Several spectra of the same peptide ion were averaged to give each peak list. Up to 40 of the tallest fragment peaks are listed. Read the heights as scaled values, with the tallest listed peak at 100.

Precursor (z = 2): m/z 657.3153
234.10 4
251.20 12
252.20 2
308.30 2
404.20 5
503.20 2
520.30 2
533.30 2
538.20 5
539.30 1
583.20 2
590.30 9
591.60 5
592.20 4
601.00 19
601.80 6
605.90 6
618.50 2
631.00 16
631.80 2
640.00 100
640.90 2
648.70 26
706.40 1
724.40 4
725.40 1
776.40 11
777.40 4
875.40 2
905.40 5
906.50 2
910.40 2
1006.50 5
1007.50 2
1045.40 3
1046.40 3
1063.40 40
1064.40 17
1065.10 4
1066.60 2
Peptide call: LHGTEWGETQR
Confidence: confident
Chemical formula: C56H84N18O19; Calculated mass: 1312.6160 Da; Intensity explained: 46%; Protein match: DNA helicase IV (helD, P15038); Protein positions: 69-79; Species: Escherichia coli; Residues whose order the peaks leave open: T9-R11
Matched peaks: y9+ = 1063.40, y10++ = 601.00, y9+ M+1 = 1064.40, b2+ = 251.20, y6+ = 776.40, y5+ = 590.30, y7+ = 905.40, b5+ = 538.20, y3+ = 404.20, y8+ = 1006.50, b6+ = 724.40, y6+ M+1 = 777.40, b2-NH3+ = 234.10, y9-H2O+ = 1045.40, y8+ M+1 = 1007.50, b8+ = 910.40, y7+ M+1 = 906.50, b5-H2O+ = 520.30, y4+ = 533.30, b6-H2O+ = 706.40, b5+ M+1 = 539.30, b6+ M+1 = 725.40

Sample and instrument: The specimen is from Escherichia coli. Fragment ions were generated by CID. Fragment tolerance: 0.5 m/z.